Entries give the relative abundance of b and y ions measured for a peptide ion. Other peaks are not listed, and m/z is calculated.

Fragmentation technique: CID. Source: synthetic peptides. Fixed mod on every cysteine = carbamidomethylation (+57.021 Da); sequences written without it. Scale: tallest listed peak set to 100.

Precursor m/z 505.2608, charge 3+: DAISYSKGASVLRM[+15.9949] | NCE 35
166.05 → 6 = y1
187.07 → 7 = b2
267.66 → 2 = y4(2+)
300.16 → 16 = b3
311.17 → 5 = y5(2+)
322.15 → 4 = y2
375.20 → 1 = y7(2+)
383.19 → 2 = b7(2+)
387.19 → 7 = b4
411.70 → 4 = b8(2+)
435.24 → 16 = y3
439.25 → 4 = y8(2+)
447.22 → 12 = b9(2+)
482.77 → 13 = y9(2+)
490.74 → 9 = b10(2+)
534.31 → 4 = y4
540.27 → 5 = b11(2+)
550.25 → 2 = b5
564.30 → 16 = y10(2+)
596.81 → 2 = b12(2+)
607.81 → 100 = y11(2+)
621.34 → 7 = y5
637.28 → 2 = b6
664.36 → 54 = y12(2+)
674.86 → 11 = b13(2+)
692.38 → 1 = y6
749.40 → 6 = y7
765.38 → 5 = b7
822.40 → 1 = b8
893.44 → 2 = b9

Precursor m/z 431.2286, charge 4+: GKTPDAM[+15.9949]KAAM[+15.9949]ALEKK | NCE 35
138.11 → 3 = y2(2+)
147.11 → 2 = y1
186.12 → 10 = b2
269.49 → 2 = y7(3+)
275.21 → 5 = y2
287.17 → 3 = b3
294.69 → 1 = y5(2+)
335.86 → 1 = y9(3+)
368.21 → 1 = y6(2+)
378.85 → 2 = b11(3+)
384.88 → 2 = y10(3+)
402.53 → 4 = b12(3+)
403.73 → 3 = y7(2+)
404.25 → 8 = y3
408.55 → 62 = y11(3+)
423.21 → 6 = b8(2+)
439.24 → 5 = y8(2+)
440.22 → 2 = b13(3+)
446.90 → 2 = y12(3+)
458.73 → 1 = b9(2+)
479.25 → 40 = y13(3+)
483.24 → 1 = b14(3+)
494.25 → 5 = b10(2+)
499.25 → 10 = b5
503.29 → 7 = y9(2+)
512.93 → 100 = y14(3+)
517.33 → 4 = y4
525.93 → 5 = b15(3+)
567.77 → 2 = b11(2+)
576.81 → 3 = y10(2+)
588.37 → 4 = y5
603.29 → 6 = b12(2+)
612.33 → 2 = y11(2+)
669.84 → 5 = y12(2+)
718.37 → 3 = y13(2+)
724.35 → 9 = b14(2+)

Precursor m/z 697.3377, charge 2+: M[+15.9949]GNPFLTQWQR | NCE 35
205.06 → 9 = b2
303.18 → 7 = y2
319.11 → 22 = b3
489.26 → 24 = y3
538.29 → 8 = y8(2+)
563.23 → 9 = b5
595.31 → 10 = y9(2+)
617.32 → 22 = y4
676.31 → 28 = b6
718.36 → 57 = y5
777.36 → 8 = b7
831.45 → 23 = y6
905.42 → 10 = b8
978.52 → 4 = y7
1075.57 → 100 = y8
1091.50 → 4 = b9
1189.61 → 2 = y9
1219.56 → 7 = b10

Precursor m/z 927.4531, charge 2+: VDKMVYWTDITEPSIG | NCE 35
343.20 → 2 = b3
373.21 → 72 = y4
474.24 → 5 = b4
502.25 → 9 = y5
512.25 → 2 = b8(2+)
573.31 → 26 = b5
603.30 → 11 = y6
626.31 → 1 = b10(2+)
676.83 → 1 = b11(2+)
716.38 → 8 = y7
736.37 → 37 = b6
741.35 → 3 = b12(2+)
789.88 → 6 = b13(2+)
820.41 → 3 = y14(2+)
831.41 → 15 = y8
833.40 → 17 = b14(2+)
877.92 → 3 = y15(2+)
889.94 → 53 = b15(2+)
1023.50 → 19 = b8
1118.54 → 28 = y10
1138.52 → 12 = b9
1251.61 → 29 = b10
1281.60 → 30 = y11
1352.66 → 18 = b11
1481.70 → 100 = b12
1665.78 → 1 = b14

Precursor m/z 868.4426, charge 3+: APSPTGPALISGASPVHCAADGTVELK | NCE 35
260.20 → 3 = y2
389.24 → 1 = y3
452.24 → 1 = y9(2+)
454.23 → 4 = b5
488.31 → 3 = y4
511.25 → 4 = b6
600.79 → 18 = y11(2+)
646.38 → 28 = y6
650.32 → 5 = y12(2+)
679.34 → 4 = b8
698.85 → 12 = y13(2+)
742.36 → 9 = y14(2+)
761.40 → 7 = y7
770.91 → 4 = b17(2+)
777.88 → 15 = y15(2+)
792.43 → 4 = b9
806.39 → 100 = y16(2+)
832.44 → 8 = y8
849.91 → 39 = y17(2+)
850.92 → 19 = b18(2+)
886.44 → 4 = b19(2+)
903.48 → 8 = y9
905.51 → 7 = b10
906.45 → 32 = y18(2+)
921.96 → 5 = b20(2+)
962.99 → 15 = y19(2+)
979.48 → 30 = b21(2+)
992.54 → 1 = b11
998.51 → 4 = y20(2+)
1007.99 → 3 = b22(2+)
1047.04 → 49 = y21(2+)
1049.56 → 8 = b12
1058.51 → 3 = b23(2+)
1063.51 → 18 = y10
1075.55 → 53 = y22(2+)
1108.04 → 3 = b24(2+)
1120.60 → 4 = b13
1126.07 → 26 = y23(2+)
1172.57 → 24 = b25(2+)
1174.60 → 99 = y24(2+)
1200.57 → 8 = y11
1207.63 → 5 = b14
1218.12 → 82 = y25(2+)
1229.11 → 5 = b26(2+)
1266.64 → 3 = y26(2+)
1396.69 → 5 = y13
1403.75 → 5 = b16
1483.72 → 3 = y14
1698.81 → 1 = y17
1700.84 → 1 = b18

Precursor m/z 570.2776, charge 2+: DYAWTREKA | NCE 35
218.15 → 4 = y2
252.15 → 8 = y4(2+)
279.10 → 44 = b2
347.19 → 3 = y3
350.13 → 24 = b3
395.71 → 24 = y6(2+)
397.19 → 2 = b6(2+)
431.23 → 50 = y7(2+)
461.71 → 3 = b7(2+)
503.29 → 16 = y4
512.76 → 100 = y8(2+)
525.75 → 7 = b8(2+)
536.21 → 11 = b4
604.34 → 66 = y5
637.26 → 4 = b5
790.42 → 73 = y6
793.36 → 10 = b6
861.46 → 43 = y7
922.41 → 23 = b7

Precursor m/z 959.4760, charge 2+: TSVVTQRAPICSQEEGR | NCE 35
288.16 → 2 = b3
361.18 → 19 = y3
387.22 → 2 = b4
422.24 → 1 = b8(2+)
470.76 → 7 = b9(2+)
488.27 → 2 = b5
490.23 → 5 = y4
527.31 → 2 = b10(2+)
573.76 → 2 = y10(2+)
607.32 → 1 = b11(2+)
616.33 → 3 = b6
618.28 → 4 = y5
651.81 → 7 = y11(2+)
705.32 → 19 = y6
714.87 → 4 = b13(2+)
715.84 → 10 = y12(2+)
766.37 → 10 = y13(2+)
772.43 → 41 = b7
815.90 → 19 = y14(2+)
843.47 → 33 = b8
865.35 → 36 = y7
872.42 → 1 = b16(2+)
908.95 → 4 = y16(2+)
940.52 → 7 = b9
978.43 → 4 = y8
1053.61 → 25 = b10
1075.48 → 96 = y9
1146.52 → 100 = y10
1213.64 → 13 = b11
1300.67 → 8 = b12
1302.62 → 3 = y11
1428.73 → 10 = b13
1557.77 → 37 = b14
1686.81 → 40 = b15
1743.83 → 11 = b16